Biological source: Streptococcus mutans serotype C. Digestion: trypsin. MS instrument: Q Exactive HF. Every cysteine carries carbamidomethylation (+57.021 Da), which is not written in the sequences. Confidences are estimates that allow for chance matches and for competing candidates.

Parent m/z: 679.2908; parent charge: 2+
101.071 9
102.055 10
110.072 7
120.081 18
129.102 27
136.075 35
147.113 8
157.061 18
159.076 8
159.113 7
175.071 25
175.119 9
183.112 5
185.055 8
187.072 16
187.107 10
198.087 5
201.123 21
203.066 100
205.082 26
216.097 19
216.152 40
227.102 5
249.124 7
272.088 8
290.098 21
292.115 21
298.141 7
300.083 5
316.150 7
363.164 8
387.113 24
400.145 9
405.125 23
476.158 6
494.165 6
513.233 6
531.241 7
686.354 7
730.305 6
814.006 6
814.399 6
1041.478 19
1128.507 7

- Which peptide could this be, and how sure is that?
  1) LSDSQFSVSDSDA (confident)

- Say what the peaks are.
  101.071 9 immonium Q
102.055 10 ?
110.072 7 ?
120.081 18 immonium F
129.102 27 ?
136.075 35 ?
147.113 8 ?
157.061 18 ?
159.076 8 ?
159.113 7 ?
175.071 25 ?
175.119 9 ?
183.112 5 b2-H2O
185.055 8 ?
187.072 16 y2-H2O
187.107 10 ?
198.087 5 ?
201.123 21 b2
203.066 100 ?
205.082 26 y2
216.097 19 ?
216.152 40 ?
227.102 5 ?
249.124 7 ?
272.088 8 internal-SDS-H2O
290.098 21 internal-SDS
292.115 21 y3
298.141 7 b3-H2O
300.083 5 ?
316.150 7 b3
363.164 8 internal-SQF
387.113 24 ?
400.145 9 ?
405.125 23 internal-SDSD
476.158 6 y5-H2O
494.165 6 ?
513.233 6 b5-H2O
531.241 7 b5
686.354 7 ?
730.305 6 ?
814.006 6 ?
814.399 6 ?
1041.478 19 ?
1128.507 7 ?

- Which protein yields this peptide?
  Lipoprotein (IGS65_006560, A0AAX1K0W3), residues 245 to 257.

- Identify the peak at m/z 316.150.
  Ion: b3. m/z: 316.150. Corresponds to the first 3 residues (LSD), charge 1+.

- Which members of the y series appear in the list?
  y2 and y3.